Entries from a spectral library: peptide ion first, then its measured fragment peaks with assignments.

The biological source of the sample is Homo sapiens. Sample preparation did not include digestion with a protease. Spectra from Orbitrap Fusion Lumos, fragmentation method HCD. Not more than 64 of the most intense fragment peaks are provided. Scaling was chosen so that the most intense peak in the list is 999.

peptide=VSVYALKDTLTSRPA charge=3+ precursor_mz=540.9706
120.081 135
123.117 23
129.102 329
133.086 31
136.075 103 immonium Y
159.113 171 a2+
169.097 30 b2-H2O+
178.245 25
178.249 44
178.259 999
184.073 23
187.107 225 b2+
202.107 39
207.113 22 y4-NH3++
215.139 22 internal TL
218.150 28
235.107 61 internal YA
235.144 61 internal VY-CO
240.134 21
242.186 54 internal LK
263.138 41 internal VY
268.165 100 b3-H2O+
334.176 64 internal VYA
350.170 44 internal SVY
357.212 20 internal LKD
387.083 115
403.197 27
421.207 61 internal SVYA
428.250 21 internal ALKD
430.240 101 y4+
455.248 27
480.293 28
480.331 86
494.774 92 y9++
516.271 25
523.272 105
523.366 84
531.288 286 y5+
534.293 28
537.287 22
551.315 85 y10++
578.328 21
581.818 28
586.833 150 y11++
591.317 23
636.836 24
644.372 78 y6+
659.360 55 y12-H2O++
661.314 24
668.366 443 y12++
717.901 207 b13++
745.421 127 y7+
752.411 59 y14-H2O++
761.416 326 y14++
769.905 25
774.401 28
791.425 21
842.434 21 y8-H2O+
860.446 311 y8+
977.529 35 b9+
988.540 172 y9+
1101.628 63 y10+
1172.662 51 y11+
1335.716 21 y12+
How sure: confident

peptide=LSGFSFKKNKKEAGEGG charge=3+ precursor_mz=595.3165
120.081 27 immonium F
127.039 10
129.102 109
133.060 65 y2+
173.128 179 a2+
178.255 560
178.265 142
201.123 149 b2+
226.155 10
240.134 46 b3-H2O+
244.092 19 y3-H2O+
292.129 11 internal SGF
299.061 23
355.069 72
357.067 114
377.217 20
390.161 20 y5+
519.205 12 y6+
528.610 27 y15+++
528.944 36 y15+++ isotope
551.618 10
551.951 26
555.281 10
557.620 95 y16+++
562.249 11
570.302 12
577.637 25
578.310 20
583.636 25
589.643 50 precursor-NH3+++
624.342 27
633.354 27
641.351 10
646.852 41 y12++
647.297 29 y7+
676.870 28
690.367 148 y13++
695.391 17
705.376 12
726.382 79
752.377 11
754.903 50
755.395 36 y14-NH3++
760.894 11
762.427 20
763.900 84 y14++
769.903 93
770.403 106
775.393 24 y8+
783.408 29 y15-H2O++
783.906 66 y15-NH3++
792.411 657 y15++
798.410 55
818.412 54
826.443 66 b15++
826.935 154
827.916 36
831.913 12
835.927 999 y16++
840.923 38
841.415 45
889.440 38 y9+
1017.536 48 y10+
1145.626 12 y11+
How sure: confident